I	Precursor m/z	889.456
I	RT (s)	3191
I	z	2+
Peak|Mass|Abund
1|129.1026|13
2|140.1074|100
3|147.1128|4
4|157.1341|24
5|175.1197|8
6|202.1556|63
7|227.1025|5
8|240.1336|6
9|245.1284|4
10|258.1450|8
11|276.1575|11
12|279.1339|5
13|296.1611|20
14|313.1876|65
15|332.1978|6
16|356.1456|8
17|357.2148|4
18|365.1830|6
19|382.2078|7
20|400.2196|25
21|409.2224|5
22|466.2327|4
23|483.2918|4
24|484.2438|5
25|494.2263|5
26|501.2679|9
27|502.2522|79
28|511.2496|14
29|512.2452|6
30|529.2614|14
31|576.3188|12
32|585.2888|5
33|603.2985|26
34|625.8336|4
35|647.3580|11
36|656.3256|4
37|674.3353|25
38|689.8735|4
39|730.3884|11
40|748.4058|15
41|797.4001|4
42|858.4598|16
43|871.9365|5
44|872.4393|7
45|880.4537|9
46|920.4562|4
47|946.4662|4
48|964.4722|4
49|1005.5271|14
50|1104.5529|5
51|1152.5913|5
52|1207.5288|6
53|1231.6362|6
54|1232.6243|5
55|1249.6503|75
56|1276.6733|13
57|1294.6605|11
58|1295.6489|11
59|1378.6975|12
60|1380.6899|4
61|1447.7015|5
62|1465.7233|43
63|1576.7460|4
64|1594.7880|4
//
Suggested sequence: K[Propionyl]QSEPFFK[Propionyl]ATPEEK, good, 90%
Formula: C82H124N18O26 | Calculated mass: 1776.8934 Da | Cleavages seen: 12 of 13 | Order not shown by the fragments: P11-E12
What each peak is: {"129.1026": "y1-H2O", "147.1128": "y1", "157.1341": "a1", "227.1025": "EP internal", "245.1284": "PF internal", "258.1450": "y2-H2O", "276.1575": "y2", "296.1611": "b2-NH3", "313.1876": "b2", "332.1978": "FK[Propionyl] internal", "356.1456": "PEE internal", "357.2148": "K[Propionyl]AT internal", "382.2078": "b3-H2O", "400.2196": "b3", "484.2438": "y4-H2O", "501.2679": "a4", "502.2522": "y4", "511.2496": "b4-H2O", "529.2614": "b4", "576.3188": "PFFK[Propionyl] internal", "585.2888": "y5-H2O", "603.2985": "y5", "647.3580": "PFFK[Propionyl]A internal", "656.3256": "y6-H2O", "674.3353": "y6", "748.4058": "PFFK[Propionyl]AT internal", "797.4001": "y13++", "858.4598": "y7", "880.4537": "precursor-H2O++", "920.4562": "b7", "1005.5271": "y8", "1152.5913": "y9", "1231.6362": "y10-H2O", "1232.6243": "y10-NH3", "1249.6503": "y10", "1276.6733": "b10", "1378.6975": "y11", "1447.7015": "y12-H2O", "1465.7233": "y12", "1576.7460": "y13-NH3"}

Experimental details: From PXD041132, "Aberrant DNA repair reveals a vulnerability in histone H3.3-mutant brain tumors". The analysed material came from Homo sapiens. Conditions of this sample: strain: U2OS; material: cells (histone gel bands from total extract). Digestion was done with trypsin. Setup: Q Exactive HF, HCD.